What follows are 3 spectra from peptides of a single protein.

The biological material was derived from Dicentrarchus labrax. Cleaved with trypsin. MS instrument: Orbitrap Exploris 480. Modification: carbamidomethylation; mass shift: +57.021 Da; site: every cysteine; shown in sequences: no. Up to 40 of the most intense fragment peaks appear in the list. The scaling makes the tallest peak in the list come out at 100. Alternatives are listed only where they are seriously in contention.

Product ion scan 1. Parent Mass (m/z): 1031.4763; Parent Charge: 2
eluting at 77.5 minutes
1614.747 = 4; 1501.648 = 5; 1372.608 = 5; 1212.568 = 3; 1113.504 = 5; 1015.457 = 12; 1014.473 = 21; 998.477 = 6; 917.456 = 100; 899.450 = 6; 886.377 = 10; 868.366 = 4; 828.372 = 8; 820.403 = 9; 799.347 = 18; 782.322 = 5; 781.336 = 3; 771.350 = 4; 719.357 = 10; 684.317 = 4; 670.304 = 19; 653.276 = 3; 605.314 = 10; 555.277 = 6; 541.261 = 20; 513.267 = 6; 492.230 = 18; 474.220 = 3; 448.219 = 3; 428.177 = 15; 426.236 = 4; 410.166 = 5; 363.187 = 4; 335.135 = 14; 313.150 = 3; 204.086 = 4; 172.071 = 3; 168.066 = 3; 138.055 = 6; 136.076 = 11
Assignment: NGYLLECVN[+0.9840]GIGTDYSGTK, confident
Identified fragments: y5 = 555.277, y6 = 670.304, y7 = 771.350, y8 = 828.372, y10 = 998.477, y11 = 1113.504, y12 = 1212.568, y13 = 1372.608, y14 = 1501.648, b2 = 172.071, b3 = 335.135, b4 = 448.219, y6-NH3 = 653.276, immonium Y = 136.076

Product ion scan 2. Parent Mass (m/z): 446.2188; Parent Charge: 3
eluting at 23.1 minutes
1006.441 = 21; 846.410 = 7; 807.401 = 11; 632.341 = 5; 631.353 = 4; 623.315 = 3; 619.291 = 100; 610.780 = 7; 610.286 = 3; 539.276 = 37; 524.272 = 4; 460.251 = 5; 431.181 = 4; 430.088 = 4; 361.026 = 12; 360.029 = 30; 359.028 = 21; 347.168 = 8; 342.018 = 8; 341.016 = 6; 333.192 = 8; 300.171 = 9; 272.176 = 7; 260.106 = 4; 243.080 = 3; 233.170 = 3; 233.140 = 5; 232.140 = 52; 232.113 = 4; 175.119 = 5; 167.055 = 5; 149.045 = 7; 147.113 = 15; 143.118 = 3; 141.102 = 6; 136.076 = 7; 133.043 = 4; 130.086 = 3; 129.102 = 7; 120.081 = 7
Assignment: VCNRPSYLN[+0.9840]GR, confident
Identified fragments: y1 = 175.119, y2 = 232.140, y3 = 347.168, y4 = 460.251, y5 = 623.315, y7 = 807.401, y9^2+ = 539.276, y10^2+ = 619.291, b2 = 260.106, y10-NH3^2+ = 610.780, a2 = 232.113, int. CNR = 431.181, immonium C(cam) = 133.043, immonium Y = 136.076

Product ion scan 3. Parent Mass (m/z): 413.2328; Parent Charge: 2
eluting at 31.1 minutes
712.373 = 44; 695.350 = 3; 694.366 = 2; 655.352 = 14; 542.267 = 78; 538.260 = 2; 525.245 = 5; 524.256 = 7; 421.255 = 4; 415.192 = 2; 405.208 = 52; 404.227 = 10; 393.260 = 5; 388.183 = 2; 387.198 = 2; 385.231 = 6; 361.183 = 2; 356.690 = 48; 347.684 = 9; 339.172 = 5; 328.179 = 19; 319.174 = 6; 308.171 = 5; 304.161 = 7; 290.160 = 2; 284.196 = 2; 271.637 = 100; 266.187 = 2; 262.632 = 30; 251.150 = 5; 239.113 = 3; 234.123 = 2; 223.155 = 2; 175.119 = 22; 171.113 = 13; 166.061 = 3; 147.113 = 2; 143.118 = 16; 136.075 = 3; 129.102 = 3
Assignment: LGIHTER, confident
Identified fragments: y1 = 175.119, y2 = 304.161, y3 = 405.208, y4 = 542.267, y4^2+ = 271.637, y5 = 655.352, y5^2+ = 328.179, y6 = 712.373, y6^2+ = 356.690, b2 = 171.113, b3 = 284.196, b4 = 421.255, y3-H2O = 387.198, y3-NH3 = 388.183, y4-H2O = 524.256, y4-NH3 = 525.245, y4-H2O^2+ = 262.632, y5-H2O^2+ = 319.174, y6-H2O = 694.366, y6-NH3 = 695.350, y6-H2O^2+ = 347.684, b3-H2O = 266.187, a2 = 143.118, a4 = 393.260, parent-H2O^2+ = 404.227, int. IH-CO = 223.155, int. HT = 239.113, int. IH = 251.150, int. GIH = 308.171

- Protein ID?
  Plasminogen (plg, A0A8C4EPU0).

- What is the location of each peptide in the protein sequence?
  NGYLLECVNGIGTDYSGTK (97-115), LGIHTER (647-653), VCNRPSYLNGR (738-748).

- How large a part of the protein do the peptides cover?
  Covered residues: 37/820 (5%).